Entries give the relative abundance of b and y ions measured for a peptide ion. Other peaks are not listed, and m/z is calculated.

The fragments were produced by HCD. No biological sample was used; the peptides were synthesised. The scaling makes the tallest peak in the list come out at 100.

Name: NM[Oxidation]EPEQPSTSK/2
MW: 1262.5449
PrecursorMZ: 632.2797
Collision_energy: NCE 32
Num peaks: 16
147.113 2 y1
234.145 7 y2
262.086 65 b2
335.193 5 y3
391.128 24 b3
422.225 3 y4
437.219 15 y8^2
488.181 1 b4
519.277 58 y5
575.258 2 y10^2
617.224 1 b5
647.336 7 y6
745.282 3 b6
776.378 6 y7
873.431 100 y8
1002.474 26 y9

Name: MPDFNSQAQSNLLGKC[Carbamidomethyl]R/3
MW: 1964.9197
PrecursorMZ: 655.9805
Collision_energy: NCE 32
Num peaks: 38
175.119 14 y1
229.101 10 b2
232.126 1 y3^2
260.637 4 y4^2
317.179 13 y5^2
335.150 22 y2
344.127 19 b3
373.721 6 y6^2
430.742 4 y7^2
463.245 7 y3
474.258 10 y8^2
491.196 6 b4
520.266 100 y4
538.287 7 y9^2
573.806 17 y10^2
605.239 8 b5
633.350 75 y5
637.835 8 y11^2
681.351 26 y12^2
692.271 5 b6
738.373 27 y13^2
746.434 21 y6
811.907 25 y14^2
820.329 10 b7
860.477 20 y7
869.420 32 y15^2
891.367 7 b8
917.947 33 y16^2
947.509 36 y8
1019.425 3 b9
1075.568 14 y9
1106.457 2 b10
1146.605 15 y10
1220.500 3 b11
1274.663 3 y11
1333.584 1 b12
1361.695 3 y12
1475.738 1 y13

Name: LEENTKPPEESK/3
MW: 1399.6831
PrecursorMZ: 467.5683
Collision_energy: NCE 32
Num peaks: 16
147.113 15 y1
234.145 22 y2
243.134 25 b2
343.671 14 y6^2
363.187 4 y3
372.177 2 b3
407.719 3 y7^2
492.230 2 y4
515.264 14 y9^2
579.786 32 y10^2
589.283 15 y5
644.307 36 y11^2
686.336 100 y6
814.430 7 y7
915.478 5 y8
1029.521 3 y9

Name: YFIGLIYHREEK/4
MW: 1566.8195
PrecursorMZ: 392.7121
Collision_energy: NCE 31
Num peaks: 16
147.113 58 y1
276.155 13 y2
281.153 4 y4^2
311.139 31 b2
349.683 59 y5^2
424.223 4 b3
431.214 100 y6^2
481.245 14 b4
487.756 48 y7^2
544.298 17 y8^2
561.299 45 y4
572.809 74 y9^2
629.351 5 y10^2
698.358 80 y5
861.421 98 y6
974.505 22 y7

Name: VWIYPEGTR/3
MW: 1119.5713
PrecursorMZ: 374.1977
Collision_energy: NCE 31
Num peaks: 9
175.119 15 y1
280.145 12 y5^2
286.155 100 b2
333.188 34 y3
399.239 33 b3
462.231 15 y4
559.283 10 y5
562.302 3 b4
722.347 2 y6

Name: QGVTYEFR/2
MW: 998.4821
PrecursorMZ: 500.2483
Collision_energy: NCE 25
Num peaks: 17
175.119 10 y1
186.087 16 b2
285.156 28 b3
307.650 4 y4^2
322.187 53 y2
358.174 32 y5^2
386.203 2 b4
407.708 5 y6^2
436.219 1 y7^2
451.230 82 y3
549.267 1 b5
614.293 93 y4
678.309 1 b6
715.341 100 y5
814.409 21 y6
825.378 1 b7
871.431 15 y7

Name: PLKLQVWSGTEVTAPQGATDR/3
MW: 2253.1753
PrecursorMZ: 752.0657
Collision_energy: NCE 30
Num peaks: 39
175.119 8 y1
211.144 3 b2
290.146 1 y2
324.159 1 y6^2
339.239 6 b3
372.685 45 y7^2
391.194 2 y3
408.204 6 y8^2
433.268 1 b7^2
452.323 3 b4
462.231 2 y4
476.784 1 b8^2
505.295 1 b9^2
508.262 1 y10^2
519.252 13 y5
555.819 2 b10^2
580.382 5 b5
620.340 12 b11^2
647.311 7 y6
669.874 3 b12^2
679.450 13 b6
720.398 4 b13^2
744.363 100 y7
755.917 2 b14^2
815.401 22 y8
865.529 5 b7
916.448 36 y9
952.561 3 b8
1009.583 2 b9
1015.517 9 y10
1110.631 2 b10
1144.559 3 y11
1239.673 5 b11
1245.607 1 y12
1302.628 1 y13
1338.742 3 b12
1389.661 1 y14
1439.789 1 b13
1510.826 3 b14

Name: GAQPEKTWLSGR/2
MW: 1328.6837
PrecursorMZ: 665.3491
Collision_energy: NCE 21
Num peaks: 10
129.066 6 b2
175.119 3 y1
257.124 24 b3
319.172 5 y3
537.291 100 y9^2
601.320 18 y10^2
618.336 5 y5
719.383 18 y6
847.478 14 y7
1073.574 94 y9

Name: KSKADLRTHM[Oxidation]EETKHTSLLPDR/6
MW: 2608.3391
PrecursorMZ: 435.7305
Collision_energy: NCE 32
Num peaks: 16
175.119 50 y1
194.103 23 y3^2
216.134 4 b2
250.645 2 y4^2
290.146 16 y2
344.229 2 b3
387.199 100 y3
395.545 2 b10^3
438.559 1 b11^3
500.283 8 y4
515.256 2 b13^3
519.296 6 b9^2
530.293 17 b5
657.335 2 b11^2
666.334 3 b17^3
772.380 2 b13^2

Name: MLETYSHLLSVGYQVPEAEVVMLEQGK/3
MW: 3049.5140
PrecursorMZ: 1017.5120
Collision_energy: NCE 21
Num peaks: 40
204.134 3 y2
245.132 2 b2
332.193 3 y3
461.235 7 y4
574.320 4 y5
637.826 2 b11^2
665.340 65 y12^2
666.337 12 b12^2
705.360 8 y6
714.874 9 y13^2
747.869 5 b13^2
778.903 2 y14^2
804.428 9 y7
811.898 27 b14^2
860.435 4 y15^2
861.432 41 b15^2
888.945 3 y16^2
903.497 5 y8
938.480 2 y17^2
975.460 4 b8
1009.998 2 b18^2
1032.539 5 y9
1074.520 3 b19^2
1088.544 13 b9
1103.577 5 y10
1124.054 3 b20^2
1173.588 2 b21^2
1175.577 5 b10
1232.619 2 y11
1239.108 1 b22^2
1274.645 14 b11
1329.672 100 y12
1331.666 19 b12
1403.702 1 y25^2
1428.740 8 y13
1494.730 6 b13
1556.799 1 y14
1622.788 5 b14
1719.862 1 y15
1721.857 23 b15

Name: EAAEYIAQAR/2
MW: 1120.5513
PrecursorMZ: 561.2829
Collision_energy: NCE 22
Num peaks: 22
175.119 6 y1
201.087 35 b2
246.156 15 y2
272.124 13 b3
279.672 1 y5^2
361.203 6 y6^2
374.215 23 y3
401.167 18 b4
425.725 3 y7^2
445.252 100 y4
461.243 9 y8^2
496.762 2 y9^2
558.336 82 y5
564.230 15 b5
677.314 11 b6
721.399 82 y6
748.351 3 b7
850.442 29 y7
876.410 3 b8
921.479 34 y8
947.447 1 b9
992.516 1 y9

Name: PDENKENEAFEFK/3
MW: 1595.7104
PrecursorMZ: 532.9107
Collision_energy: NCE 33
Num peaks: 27
147.113 58 y1
213.087 36 b2
294.181 100 y2
342.130 13 b3
357.159 12 b6^2
414.180 7 b7^2
423.224 18 y3
456.173 20 b4
478.701 9 b8^2
514.220 17 b9^2
570.292 38 y4
571.280 20 y9^2
584.267 10 b5
587.754 8 b10^2
628.301 20 y10^2
641.329 49 y5
652.276 8 b11^2
692.823 18 y11^2
713.310 10 b6
750.336 84 y12^2
770.372 23 y6
884.415 34 y7
956.396 4 b8
1013.457 21 y8
1027.433 5 b9
1141.552 4 y9
1174.501 4 b10

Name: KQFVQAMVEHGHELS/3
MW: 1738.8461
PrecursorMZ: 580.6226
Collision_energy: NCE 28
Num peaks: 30
106.050 9 y1
110.071 8 immonium H
219.134 17 y2
257.161 4 b2
316.182 9 b5^2
340.162 8 y6^2
351.700 10 b6^2
404.229 3 b3
454.217 6 y8^2
485.235 7 y4
503.298 6 b4
542.257 8 y5
619.285 7 y11^2
628.316 3 b11^2
631.356 8 b5
668.819 9 y12^2
679.316 14 y6
696.846 30 b12^2
702.393 29 b6
742.354 21 y13^2
761.367 100 b13^2
806.383 17 y14^2
808.358 12 y7
817.909 8 b14^2
833.434 18 b7
907.427 14 y8
932.502 5 b8
1038.467 8 y9
1061.545 3 b9
1109.504 11 y10

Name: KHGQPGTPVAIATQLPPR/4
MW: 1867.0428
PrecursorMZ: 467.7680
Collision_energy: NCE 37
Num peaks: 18
175.119 64 y1
185.116 4 y3^2
266.161 17 b2
272.172 21 y2
369.224 100 y3
402.212 6 b8^2
451.241 10 b4
451.746 12 b9^2
482.309 48 y4
487.264 38 b10^2
543.806 6 b11^2
579.325 6 b12^2
610.367 18 y5
632.375 19 y12^2
711.415 13 y6
782.452 6 y7
902.484 5 b9
973.521 16 b10